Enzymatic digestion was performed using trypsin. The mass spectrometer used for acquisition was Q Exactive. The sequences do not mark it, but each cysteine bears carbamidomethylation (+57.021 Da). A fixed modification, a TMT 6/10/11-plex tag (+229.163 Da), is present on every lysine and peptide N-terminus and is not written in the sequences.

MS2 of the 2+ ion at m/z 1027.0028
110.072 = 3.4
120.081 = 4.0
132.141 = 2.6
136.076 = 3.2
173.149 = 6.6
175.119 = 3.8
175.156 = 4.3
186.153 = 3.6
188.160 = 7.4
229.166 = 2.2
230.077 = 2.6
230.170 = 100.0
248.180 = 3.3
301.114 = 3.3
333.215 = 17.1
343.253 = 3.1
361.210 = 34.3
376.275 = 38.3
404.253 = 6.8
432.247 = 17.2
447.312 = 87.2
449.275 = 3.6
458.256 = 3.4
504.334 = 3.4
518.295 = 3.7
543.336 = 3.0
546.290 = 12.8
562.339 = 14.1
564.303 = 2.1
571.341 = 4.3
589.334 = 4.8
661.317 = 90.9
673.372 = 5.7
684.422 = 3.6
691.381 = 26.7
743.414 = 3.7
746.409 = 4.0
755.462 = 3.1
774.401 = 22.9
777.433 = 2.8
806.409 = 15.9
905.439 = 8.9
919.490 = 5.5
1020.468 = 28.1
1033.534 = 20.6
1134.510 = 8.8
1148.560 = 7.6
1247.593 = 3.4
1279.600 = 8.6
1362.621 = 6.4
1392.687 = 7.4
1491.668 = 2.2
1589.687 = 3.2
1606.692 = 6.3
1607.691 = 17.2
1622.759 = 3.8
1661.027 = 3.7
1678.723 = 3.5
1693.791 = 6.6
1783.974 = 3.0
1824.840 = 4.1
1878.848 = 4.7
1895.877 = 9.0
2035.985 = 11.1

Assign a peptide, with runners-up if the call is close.
MANDIMDNIDEDAK (confident, 99%)

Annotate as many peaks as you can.
internal-ND at 230.077 | whole tag at 230.170 | internal-AND at 301.114 | a(1) at 333.215 | b(1) at 361.210 | y(1) at 376.275 | a(2) at 404.253 | b(2) at 432.247 | y(2) at 447.312 | a(3) at 518.295 | b(3) at 546.290 | y(3) at 562.339 | b(4) at 661.317 | y(4)-H2O at 673.372 | y(4) at 691.381 | a(5) at 746.409 | b(5) at 774.401 | y(5) at 806.409 | b(6) at 905.439 | y(6) at 919.490 | b(7) at 1020.468 | y(7) at 1033.534 | b(8) at 1134.510 | y(8) at 1148.560 | b(9) at 1247.593 | y(9) at 1279.600 | b(10) at 1362.621 | y(10) at 1392.687 | b(11) at 1491.668 | b(12) at 1606.692

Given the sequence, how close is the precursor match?
That is an error of +0.1 ppm, since the calculated m/z is 1027.0027.

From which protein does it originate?
Sensor protein SrrB (srrB, Q9L523), residues 284 to 297; the same sequence is also encoded elsewhere (other genes: 5).

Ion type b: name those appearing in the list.
b1, b2, b3, b4, b5, b6, b7, b8, b9, b10, b11 and b12.